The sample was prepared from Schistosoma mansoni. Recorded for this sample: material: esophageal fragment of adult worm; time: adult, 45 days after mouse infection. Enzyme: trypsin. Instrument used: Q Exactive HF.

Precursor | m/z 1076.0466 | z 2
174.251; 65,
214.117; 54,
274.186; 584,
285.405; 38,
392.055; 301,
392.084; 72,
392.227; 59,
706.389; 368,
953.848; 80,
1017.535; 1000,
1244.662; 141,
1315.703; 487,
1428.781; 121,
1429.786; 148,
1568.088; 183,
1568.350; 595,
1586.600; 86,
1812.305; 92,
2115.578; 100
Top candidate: GGVMSQYLANLPVDGFIDVR
ID confidence: highly likely, 90%
Competing matches: -
Modified residues: none | Molecular formula: C96H151N25O29S | Monoisotopic mass: 2150.0830 Da | Intensity explained: 63% | Backbone bonds with an ion: 7 of 19 | Protein's organism: Schistosoma mansoni | Neutral mass: 2150.079 Da | Residues whose order the peaks leave open: G1-V3, M4-Y7, N10-L11, P12-D14, G15-D18, V19-R20
Peak assignments: 274.186 is y2, 706.389 is y6, 1017.535 is y9, 1244.662 is y11, 1315.703 is y12, 1428.781 is y13, 214.117 is b3, 1429.786 is y13 13C